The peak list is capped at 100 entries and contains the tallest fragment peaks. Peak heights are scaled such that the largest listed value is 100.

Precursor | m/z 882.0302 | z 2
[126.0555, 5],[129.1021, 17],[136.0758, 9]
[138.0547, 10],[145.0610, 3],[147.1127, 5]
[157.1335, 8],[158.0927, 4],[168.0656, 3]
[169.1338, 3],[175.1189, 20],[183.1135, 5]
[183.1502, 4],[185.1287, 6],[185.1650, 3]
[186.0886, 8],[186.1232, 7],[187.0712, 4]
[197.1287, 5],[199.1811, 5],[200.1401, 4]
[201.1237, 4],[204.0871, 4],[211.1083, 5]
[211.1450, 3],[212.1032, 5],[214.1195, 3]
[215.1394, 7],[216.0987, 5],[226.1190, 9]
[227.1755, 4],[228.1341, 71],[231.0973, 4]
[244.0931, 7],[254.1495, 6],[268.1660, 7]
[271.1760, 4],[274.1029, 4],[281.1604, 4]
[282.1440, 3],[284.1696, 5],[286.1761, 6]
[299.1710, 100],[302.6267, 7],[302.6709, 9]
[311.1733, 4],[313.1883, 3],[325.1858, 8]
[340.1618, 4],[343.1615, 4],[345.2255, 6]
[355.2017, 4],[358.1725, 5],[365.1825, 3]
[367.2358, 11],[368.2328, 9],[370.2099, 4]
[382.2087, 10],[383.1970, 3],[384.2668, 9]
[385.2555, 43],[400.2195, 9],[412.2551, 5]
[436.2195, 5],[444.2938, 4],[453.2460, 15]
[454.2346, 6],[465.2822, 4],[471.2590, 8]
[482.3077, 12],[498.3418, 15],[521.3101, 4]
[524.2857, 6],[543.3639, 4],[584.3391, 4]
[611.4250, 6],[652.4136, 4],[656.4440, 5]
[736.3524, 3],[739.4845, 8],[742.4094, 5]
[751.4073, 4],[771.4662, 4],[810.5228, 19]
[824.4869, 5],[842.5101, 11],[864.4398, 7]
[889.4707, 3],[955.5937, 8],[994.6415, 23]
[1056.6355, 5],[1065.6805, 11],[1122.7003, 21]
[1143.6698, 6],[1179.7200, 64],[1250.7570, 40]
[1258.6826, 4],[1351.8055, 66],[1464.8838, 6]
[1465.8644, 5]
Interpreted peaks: y1 = 175.1189 | y3 = 385.2555 | y4 = 498.3418 | y5 = 611.4250 | y6 = 739.4845 | y7 = 810.5228 | y9 = 994.6415 | y10 = 1065.6805 | y11 = 1122.7003 | y12 = 1179.7200 | y13 = 1250.7570 | y14 = 1351.8055 | y15 = 1464.8838 | b2 = 228.1341 | b3 = 299.1710 | b4 = 412.2551 | b6 = 584.3391 | y1-NH3 = 158.0927 | y3-NH3 = 368.2328 | b2-NH3 = 211.1083 | b3-H2O = 281.1604 | b3-NH3 = 282.1440 | b9-H2O = 751.4073 | a2 = 200.1401 | a3 = 271.1760 | internal-AI-CO = 157.1335 | internal-LP-CO = 183.1502 | internal-AI = 185.1287 | internal-NA = 186.0886 | internal-IT-H2O = 197.1287 | internal-IL-CO = 199.1811 | internal-LP = 211.1450 | internal-IT = 215.1394 | internal-IL = 227.1755 | internal-AIT-H2O = 268.1660 | internal-AIT = 286.1761 | internal-AQI = 313.1883 | internal-NAIT = 400.2195
Assignment: LNAITAGGALAAQILPIR 0.99
Calculated mass: 1762.0465 Da; Mass error: -0.4 ppm; Matched intensity: 63%; Bonds covered: 14 of 17; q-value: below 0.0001; From protein: GMP synthase (glutamine-hydrolyzing) (EmuJ_001198000, A0A068XUU5); Taxon: Echinococcus multilocularis; Precursor neutral mass: 1762.046 Da; Order not shown by the fragments: L1-N2, L10-A11, P16-I17
Probably mixed in: SGETEDSTIADIVVGLR/2 at m/z 881.45, with b2 = 145.0610 | b3 = 274.1029 | y3 = 345.2255 | y4 = 444.2938 | y5 = 543.3639 | y6 = 656.4440 | y8 = 842.5101 | y9 = 955.5937 | y10 = 1056.6355 | y11 = 1143.6698

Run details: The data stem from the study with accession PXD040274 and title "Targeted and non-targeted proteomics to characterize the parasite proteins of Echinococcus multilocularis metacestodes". Species sampled: Echinococcus multilocularis. Recorded for this sample: material: metacestode vesicle tissue; method: nanoLC C18, Q Exactive, data-dependent label-free. Enzyme: trypsin. Fragmentation was carried out by HCD.